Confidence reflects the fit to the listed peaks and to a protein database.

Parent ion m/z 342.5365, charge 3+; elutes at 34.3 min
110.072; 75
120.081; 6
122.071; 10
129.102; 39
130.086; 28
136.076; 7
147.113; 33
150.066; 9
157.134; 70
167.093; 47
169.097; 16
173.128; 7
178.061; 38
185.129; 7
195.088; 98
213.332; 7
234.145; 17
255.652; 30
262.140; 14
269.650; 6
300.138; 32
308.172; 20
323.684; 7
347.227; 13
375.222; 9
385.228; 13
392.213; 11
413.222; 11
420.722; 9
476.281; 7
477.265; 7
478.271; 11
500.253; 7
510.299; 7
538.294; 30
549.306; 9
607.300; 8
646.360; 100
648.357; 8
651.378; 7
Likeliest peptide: LRMHIIDK, near certain, 99%
Precursor mass error: +2.4 ppm; Intensity explained: 28%; Cleavages seen: 4 of 7; Protein: N-acylglucosamine 2-epimerase (Renbp, P82343)
Annotation:
110.072; 75 H immonium
120.081; 6 unknown
122.071; 10 unknown
129.102; 39 y1-H2O
130.086; 28 y1-NH3
136.076; 7 unknown
147.113; 33 y1
150.066; 9 unknown
157.134; 70 unknown
167.093; 47 unknown
169.097; 16 unknown
173.128; 7 unknown
178.061; 38 unknown
185.129; 7 unknown
195.088; 98 unknown
213.332; 7 unknown
234.145; 17 unknown
255.652; 30 unknown
262.140; 14 y2
269.650; 6 b4++
300.138; 32 unknown
308.172; 20 unknown
323.684; 7 unknown
347.227; 13 unknown
375.222; 9 y3
385.228; 13 unknown
392.213; 11 unknown
413.222; 11 unknown
420.722; 9 unknown
476.281; 7 unknown
477.265; 7 unknown
478.271; 11 unknown
500.253; 7 unknown
510.299; 7 a4
538.294; 30 b4
549.306; 9 unknown
607.300; 8 unknown
646.360; 100 unknown
648.357; 8 unknown
651.378; 7 b5

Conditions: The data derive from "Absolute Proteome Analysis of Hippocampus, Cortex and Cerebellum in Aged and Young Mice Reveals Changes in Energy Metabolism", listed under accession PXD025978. The sample was taken from Mus musculus. Conditions of this sample: strain: C57BL/10J; extract: SDS lysate, MED FASP LysC and trypsin digest. Peptides were generated by digestion with trypsin. Note that the data were acquired on Q Exactive HF with HCD fragmentation.